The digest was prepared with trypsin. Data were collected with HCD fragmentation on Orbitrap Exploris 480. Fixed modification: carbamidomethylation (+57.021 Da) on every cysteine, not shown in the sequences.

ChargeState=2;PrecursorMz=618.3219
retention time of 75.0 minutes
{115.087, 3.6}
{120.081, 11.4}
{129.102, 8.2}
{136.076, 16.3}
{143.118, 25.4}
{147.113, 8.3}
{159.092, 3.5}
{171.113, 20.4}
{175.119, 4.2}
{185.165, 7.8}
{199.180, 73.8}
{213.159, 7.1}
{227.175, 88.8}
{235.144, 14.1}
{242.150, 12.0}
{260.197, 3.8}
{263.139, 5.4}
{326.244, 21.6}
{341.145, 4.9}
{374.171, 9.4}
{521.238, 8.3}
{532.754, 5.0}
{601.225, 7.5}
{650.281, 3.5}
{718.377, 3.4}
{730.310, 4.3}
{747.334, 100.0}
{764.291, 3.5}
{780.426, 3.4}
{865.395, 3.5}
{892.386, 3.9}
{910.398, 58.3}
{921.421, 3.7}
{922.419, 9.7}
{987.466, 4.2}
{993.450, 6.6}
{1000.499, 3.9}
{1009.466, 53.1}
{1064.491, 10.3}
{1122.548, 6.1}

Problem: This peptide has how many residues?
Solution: The peptide is 10 residues long.

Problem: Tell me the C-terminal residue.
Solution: Lysine, symbol K.

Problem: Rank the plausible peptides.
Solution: {"LLVYPENMEK": 0.99}

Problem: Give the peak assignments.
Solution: 147.113 = y1, 521.238 = y4, 650.281 = y5, 747.334 = y6, 374.171 = y6 2+, 910.398 = y7, 1009.466 = y8, 1122.548 = y9, 227.175 = b2, 326.244 = b3, 129.102 = y1-H2O, 730.310 = y6-NH3, 892.386 = y7-H2O, 199.180 = a2, 185.165 = int(LV-CO), 213.159 = int(LV), 235.144 = int(VY-CO), 263.139 = int(VY), 341.145 = int(PEN), 601.225 = int(PENME), 136.076 = imm. Y

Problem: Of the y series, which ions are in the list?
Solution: y1, y4, y5, y6, y7, y8 and y9.

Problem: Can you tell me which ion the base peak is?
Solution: The peak at m/z 747.334 comes from y6, that is, the last 6 residues (PENMEK), charge 1+.

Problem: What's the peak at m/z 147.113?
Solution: At m/z 147.113: y1, corresponding to the last residue (K), charge 1+.

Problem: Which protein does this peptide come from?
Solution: Adenylosuccinate lyase (purB, Q1MG34, Rhizobium johnstonii), residues 337 to 346; number of other genes with the same peptide: 13.